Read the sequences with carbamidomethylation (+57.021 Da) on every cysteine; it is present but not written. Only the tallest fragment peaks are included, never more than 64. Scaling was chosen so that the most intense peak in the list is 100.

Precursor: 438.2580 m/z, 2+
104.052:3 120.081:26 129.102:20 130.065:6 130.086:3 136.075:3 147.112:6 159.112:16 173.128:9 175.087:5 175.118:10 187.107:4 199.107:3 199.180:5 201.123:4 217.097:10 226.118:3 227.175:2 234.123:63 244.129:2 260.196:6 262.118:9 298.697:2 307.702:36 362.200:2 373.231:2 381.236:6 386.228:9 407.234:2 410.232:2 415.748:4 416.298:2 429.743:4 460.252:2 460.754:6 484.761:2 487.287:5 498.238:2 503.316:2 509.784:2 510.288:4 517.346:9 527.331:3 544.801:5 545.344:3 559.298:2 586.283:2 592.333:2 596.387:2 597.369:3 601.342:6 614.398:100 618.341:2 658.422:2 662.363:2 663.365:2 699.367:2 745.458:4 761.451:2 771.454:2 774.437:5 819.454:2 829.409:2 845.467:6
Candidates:
1. NFPTIKR: highly likely, 90%
2. NFPTLKR: less likely, 10%
Modified residues: none
Elemental formula: C40H66N12O10
Calculated monoisotopic mass: 874.5025 Da
Bond coverage: 5 of 6
Order not shown by the fragments: I5-K6
Assigned peaks, assuming the first: 120.08 [Imm-F]; 175.12 [y1]; 199.11 [int PT]; 234.12 [a2]; 262.12 [b2]; 298.70 [y5-H2O^2]; 307.70 [y5^2]; 381.24 [y6^2]; 416.30 [y3]; 429.74 [parent-NH3^2]; 517.35 [y4]; 596.39 [y5-H2O]; 597.37 [y5-NH3]; 614.40 [y5]
Probably mixed in: ILDKAGVDKDLK, charge 3, m/z 438.93; its peaks: 147.11 [y1]; 227.18 [b2]; 260.20 [y2]; 503.32 [y4]; 618.34 [y5]; 774.44 [y7]; 845.47 [y8]

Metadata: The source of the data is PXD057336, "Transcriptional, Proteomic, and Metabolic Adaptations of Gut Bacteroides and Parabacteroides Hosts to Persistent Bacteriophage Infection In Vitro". The peptides come from proteins digested with trypsin. Fragmentation was carried out by HCD, with Orbitrap Exploris 480 as the instrument.